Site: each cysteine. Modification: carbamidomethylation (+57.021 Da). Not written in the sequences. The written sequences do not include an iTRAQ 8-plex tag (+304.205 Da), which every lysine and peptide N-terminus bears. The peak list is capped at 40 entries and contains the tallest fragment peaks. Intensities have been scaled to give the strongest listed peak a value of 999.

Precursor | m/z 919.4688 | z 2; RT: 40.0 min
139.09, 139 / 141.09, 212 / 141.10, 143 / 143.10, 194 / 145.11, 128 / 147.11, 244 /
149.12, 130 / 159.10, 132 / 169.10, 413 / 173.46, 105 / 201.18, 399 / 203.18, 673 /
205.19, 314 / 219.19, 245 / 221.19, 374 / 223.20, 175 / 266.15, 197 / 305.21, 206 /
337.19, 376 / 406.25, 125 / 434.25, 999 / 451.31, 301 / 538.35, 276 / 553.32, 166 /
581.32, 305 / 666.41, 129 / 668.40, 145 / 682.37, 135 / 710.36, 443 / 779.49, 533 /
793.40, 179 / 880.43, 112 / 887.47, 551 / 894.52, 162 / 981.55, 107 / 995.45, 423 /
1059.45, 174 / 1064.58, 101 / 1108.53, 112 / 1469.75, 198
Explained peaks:
| m/z | ion |
|---|---|
| 451.31 | y1 |
| 538.35 | y2 |
| 666.41 | y3 |
| 779.49 | y4 |
| 894.52 | y5 |
| 981.55 | y6 |
| 434.25 | b1 |
| 581.32 | b2 |
| 710.36 | b3 |
| 1059.45 | b6 |
| 1064.58 | y7-64 |
| 793.40 | b4-64 |
| 880.43 | b5-64 |
| 995.45 | b6-64 |
| 1108.53 | b7-64 |
| 406.25 | a1 |
| 553.32 | a2 |
| 682.37 | a3 |
| 887.47 | precursor-64(2+) |
Possible sequences:
  EFEM[Oxidation]SN[Deamidated]LQSK (prob. 99%)
Mods: oxidation on M4 and deamidation on N6 | Formula: C65[13C]14H128N18[15N]2O27S | Intensity explained: 51% | Bonds covered: 9 of 9 | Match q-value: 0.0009 | Precursor neutral mass: 1836.923 Da | Residues the ladder does not order: none

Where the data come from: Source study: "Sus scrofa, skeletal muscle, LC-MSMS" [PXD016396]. This sample is of Sus scrofa domesticus origin. Experimental condition: run type: fraction series; strain: Duroc x Landrace x Large White crossbred; material: longissimus dorsi skeletal muscle; multiplexed diets: control (1.31% lysine), lysine deficiency (0.83% lysine), lysine rescue, pooled reference; fraction: 8. Protease for the digest: trypsin. Spectra were acquired by HCD fragmentation; the instrument was Orbitrap Fusion.